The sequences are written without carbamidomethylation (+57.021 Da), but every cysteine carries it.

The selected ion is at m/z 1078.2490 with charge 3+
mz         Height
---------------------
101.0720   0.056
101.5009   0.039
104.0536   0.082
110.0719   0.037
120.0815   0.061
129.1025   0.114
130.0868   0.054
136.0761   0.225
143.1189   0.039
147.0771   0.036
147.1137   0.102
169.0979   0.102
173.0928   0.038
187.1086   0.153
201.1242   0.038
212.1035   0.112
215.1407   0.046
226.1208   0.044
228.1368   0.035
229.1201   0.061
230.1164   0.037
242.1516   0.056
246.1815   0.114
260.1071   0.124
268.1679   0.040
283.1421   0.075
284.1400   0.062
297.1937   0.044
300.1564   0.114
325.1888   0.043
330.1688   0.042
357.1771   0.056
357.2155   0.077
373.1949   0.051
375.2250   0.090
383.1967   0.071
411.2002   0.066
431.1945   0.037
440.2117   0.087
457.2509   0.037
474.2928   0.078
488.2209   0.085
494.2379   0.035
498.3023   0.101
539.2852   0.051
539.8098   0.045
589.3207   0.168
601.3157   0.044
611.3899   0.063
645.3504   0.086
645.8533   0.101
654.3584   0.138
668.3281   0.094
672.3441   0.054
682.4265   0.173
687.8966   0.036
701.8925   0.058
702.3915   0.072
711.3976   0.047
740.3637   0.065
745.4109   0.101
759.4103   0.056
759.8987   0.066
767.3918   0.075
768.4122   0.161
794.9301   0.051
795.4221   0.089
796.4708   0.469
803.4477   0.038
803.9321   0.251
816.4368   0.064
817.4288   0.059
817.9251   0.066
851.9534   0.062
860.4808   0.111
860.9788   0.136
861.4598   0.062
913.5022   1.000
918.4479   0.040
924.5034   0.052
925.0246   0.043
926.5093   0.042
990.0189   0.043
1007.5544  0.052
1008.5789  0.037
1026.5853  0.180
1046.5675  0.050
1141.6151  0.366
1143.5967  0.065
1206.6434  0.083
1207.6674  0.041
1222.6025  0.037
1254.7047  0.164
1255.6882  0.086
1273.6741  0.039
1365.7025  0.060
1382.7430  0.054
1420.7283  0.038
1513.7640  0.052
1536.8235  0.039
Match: RLIDLANPNAQTIDALMQLDLPAGVDVEVK, probability 99%
Calculated monoisotopic mass: 3231.7173 Da
Precursor mass error: +2.4 ppm
Bonds covered: 22 of 29
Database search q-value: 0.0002
From protein: Small ribosomal subunit protein uS10c (AXG93_2550s1090, A0A176VN72)
Residues: 155-184
Stretches of unproven order: R1-D4, P8-N9, Q11-T12, I13-D14, G24-V25
Annotation: Imm-Q = 101.07, Imm-M = 104.05, y_1-H2O = 129.10, y_1-NH3 = 130.09, y_1 = 147.11, int PA = 169.10, int ID-CO = 201.12, int NP = 212.10, int TI = 215.14, int PAG = 226.12, int AGV = 228.14, int ID = 229.12, int QT = 230.12, int QL = 242.15, y_2 = 246.18, int MQ = 260.11, int ANP = 283.14, b_5-H2O++ = 297.19, int DLA = 300.16, int PAGV = 325.19, int TID = 330.17, int QLD = 357.18, y_3-H2O = 357.22, y_3 = 375.23, int PNAQ = 411.20, int DALM = 431.19, int PAGVD = 440.21, y_9++ = 457.25, y_4 = 474.29, int MQLD = 488.22, b_4 = 498.30, int PAGVDV = 539.29, b_10++ = 539.81, y_5 = 589.32, b_5 = 611.39, b_12-H2O++ = 645.35, b_12-NH3++ = 645.85, b_12++ = 654.36, b_6 = 682.43, b_13-H2O++ = 701.89, b_13-NH3++ = 702.39, y_7 = 745.41, b_14-H2O++ = 759.41, b_14-NH3++ = 759.90, b_14++ = 768.41, b_15-H2O++ = 794.93, b_15-NH3++ = 795.42, b_7 = 796.47, b_15++ = 803.93, y_8 = 816.44, b_16-NH3++ = 851.95, b_16++ = 860.48, b_16++ isotope = 860.98, y_9 = 913.50, b_18++ = 990.02, b_9 = 1007.55, y_10-H2O = 1008.58, y_10 = 1026.59, b_19++ = 1046.57, y_11 = 1141.62, y_12 = 1254.70, y_13 = 1382.74

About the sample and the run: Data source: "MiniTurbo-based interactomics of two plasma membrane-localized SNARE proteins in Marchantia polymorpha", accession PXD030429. The sample under study is from Marchantia polymorpha. Digestion was done with trypsin. Instrument and fragmentation method: Q Exactive, HCD.